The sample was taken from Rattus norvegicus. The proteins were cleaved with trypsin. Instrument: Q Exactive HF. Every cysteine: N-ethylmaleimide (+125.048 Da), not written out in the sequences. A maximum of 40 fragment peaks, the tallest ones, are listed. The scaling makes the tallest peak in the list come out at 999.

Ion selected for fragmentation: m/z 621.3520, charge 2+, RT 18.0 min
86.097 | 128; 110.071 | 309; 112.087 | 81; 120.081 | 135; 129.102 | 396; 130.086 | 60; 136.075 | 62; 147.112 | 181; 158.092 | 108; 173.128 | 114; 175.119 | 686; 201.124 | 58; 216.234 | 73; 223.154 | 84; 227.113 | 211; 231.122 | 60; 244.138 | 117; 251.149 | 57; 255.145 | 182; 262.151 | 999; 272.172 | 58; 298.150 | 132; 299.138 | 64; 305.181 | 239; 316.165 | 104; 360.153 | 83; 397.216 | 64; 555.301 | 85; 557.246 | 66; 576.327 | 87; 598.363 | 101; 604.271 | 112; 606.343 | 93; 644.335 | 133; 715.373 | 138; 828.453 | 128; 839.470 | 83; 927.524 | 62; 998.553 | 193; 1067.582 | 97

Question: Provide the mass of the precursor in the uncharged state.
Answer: Result 1240.689 Da; calc: (m/z − 1.00728) × 2.

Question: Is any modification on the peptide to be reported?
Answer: No, nothing to report.

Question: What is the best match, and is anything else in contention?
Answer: SRAVIAPSGVER [almost certain]

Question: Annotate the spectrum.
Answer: 175.119 is y1 +R | 644.335 is y6 | 715.373 is y7 +A | 828.453 is y8 +I | 927.524 is y9 +V | 998.553 is y10 +A | 244.138 is b2 +SR | 598.363 is b6 | 839.470 is b9 +PSG | 1067.582 is b11 +VE | 158.092 is y1-NH3 | 227.113 is b2-NH3 | 298.150 is b3-NH3 | 397.216 is b4-NH3 | 86.097 is imm. L/I | 112.087 is imm. R-NH3

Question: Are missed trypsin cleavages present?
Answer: 1, C-terminal to R2.

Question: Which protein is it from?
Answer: NADH dehydrogenase [ubiquinone] 1 beta subcomplex subunit 11, mitochondrial (Ndufb11, A6JZT7), residues 32 to 43.

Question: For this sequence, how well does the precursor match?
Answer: Compared with the calculated m/z (621.3517), the error amounts to +0.5 ppm.

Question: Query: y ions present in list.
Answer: y1, y6, y7, y8, y9 and y10.